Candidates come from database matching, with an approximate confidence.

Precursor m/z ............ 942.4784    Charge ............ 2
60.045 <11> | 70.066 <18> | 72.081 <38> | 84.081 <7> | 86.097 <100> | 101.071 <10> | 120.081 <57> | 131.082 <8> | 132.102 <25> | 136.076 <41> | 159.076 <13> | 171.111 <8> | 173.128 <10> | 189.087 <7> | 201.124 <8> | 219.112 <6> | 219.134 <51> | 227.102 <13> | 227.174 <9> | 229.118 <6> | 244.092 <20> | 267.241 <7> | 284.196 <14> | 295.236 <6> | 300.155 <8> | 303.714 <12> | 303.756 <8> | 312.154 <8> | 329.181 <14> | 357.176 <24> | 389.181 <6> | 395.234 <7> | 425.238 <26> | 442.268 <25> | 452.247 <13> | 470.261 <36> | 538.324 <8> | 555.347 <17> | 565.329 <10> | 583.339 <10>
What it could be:
1. GEGLLIPEPAYGSYFASL (prob. 80%)
2. something unlisted (prob. 20%)
Annotated peaks:
132.102,y1
219.134,y2
244.092,b3
357.176,b4
470.261,b5
583.339,b6
201.124,y2-H2O
452.247,b5-H2O
565.329,b6-H2O
159.076,a2
329.181,a4
442.268,a5
555.347,a6
171.111,internal-GL
219.112,internal-FA
227.102,internal-PE
227.174,internal-LL
284.196,internal-GLL
300.155,internal-EGL
389.181,internal-PAYG
60.045,immonium S
70.066,immonium P
86.097,immonium L/I
120.081,immonium F
136.076,immonium Y

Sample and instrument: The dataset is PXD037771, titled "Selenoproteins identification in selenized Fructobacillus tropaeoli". Taxon: Fructobacillus tropaeoli. Sample conditions: strain: CRL 2034; material: cell-free extract; medium: MRSf; time: 24 h growth; extract: size-exclusion chromatography selenium peak fraction, trypsin digest. Digest: trypsin. Mass spectrometer Q Exactive HF, fragmentation HCD.